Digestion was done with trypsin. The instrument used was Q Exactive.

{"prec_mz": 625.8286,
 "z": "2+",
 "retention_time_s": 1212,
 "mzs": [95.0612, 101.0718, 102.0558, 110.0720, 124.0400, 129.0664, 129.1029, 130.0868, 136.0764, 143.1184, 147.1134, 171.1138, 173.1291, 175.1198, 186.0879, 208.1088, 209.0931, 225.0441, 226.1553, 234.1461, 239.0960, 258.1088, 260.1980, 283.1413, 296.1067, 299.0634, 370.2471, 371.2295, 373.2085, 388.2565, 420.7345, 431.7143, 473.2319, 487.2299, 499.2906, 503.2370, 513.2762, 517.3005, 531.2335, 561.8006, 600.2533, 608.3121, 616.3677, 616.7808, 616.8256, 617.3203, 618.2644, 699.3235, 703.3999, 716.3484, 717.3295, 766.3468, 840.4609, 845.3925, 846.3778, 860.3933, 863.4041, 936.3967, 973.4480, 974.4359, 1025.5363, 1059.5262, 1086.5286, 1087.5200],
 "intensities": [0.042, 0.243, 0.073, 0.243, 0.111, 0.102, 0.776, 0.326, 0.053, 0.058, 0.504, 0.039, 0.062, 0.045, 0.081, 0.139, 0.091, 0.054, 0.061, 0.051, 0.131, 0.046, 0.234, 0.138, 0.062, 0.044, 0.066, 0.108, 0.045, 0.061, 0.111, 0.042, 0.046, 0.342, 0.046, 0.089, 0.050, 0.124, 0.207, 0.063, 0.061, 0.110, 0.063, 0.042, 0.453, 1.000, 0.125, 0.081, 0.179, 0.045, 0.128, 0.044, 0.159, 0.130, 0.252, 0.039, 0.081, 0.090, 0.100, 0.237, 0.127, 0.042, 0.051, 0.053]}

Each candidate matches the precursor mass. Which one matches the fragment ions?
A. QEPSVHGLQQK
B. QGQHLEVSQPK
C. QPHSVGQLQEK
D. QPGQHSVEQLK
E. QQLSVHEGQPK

The peptide is QPGQHSVEQLK (D). Matching the b and y ions to the spectrum gives 3 for A, 3 for B, 5 for C, 13 for D and 2 for E.

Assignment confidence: 0.99
Peak assignments:
147.1134: y1
260.1980: y2
388.2565: y3
517.3005: y4
616.3677: y5
703.3999: y6
840.4609: y7
420.7345: y7++
1025.5363: y9
513.2762: y9++
561.8006: y10++
283.1413: b3
863.4041: b8
129.1029: y1-H2O
130.0868: y1-NH3
370.2471: y3-H2O
371.2295: y3-NH3
499.2906: y4-H2O
208.1088: b2-H2O
209.0931: b2-NH3
531.2335: b5-NH3
618.2644: b6-NH3
716.3484: b7-H2O
717.3295: b7-NH3
845.3925: b8-H2O
846.3778: b8-NH3
973.4480: b9-H2O
974.4359: b9-NH3
487.2299: b9-H2O++
1086.5286: b10-H2O
1087.5200: b10-NH3
101.0718: a1
616.8256: prec-H2O++
617.3203: prec-NH3++
186.0879: internal GQ
258.1088: internal EQ
102.0558: imm. E
110.0720: imm. H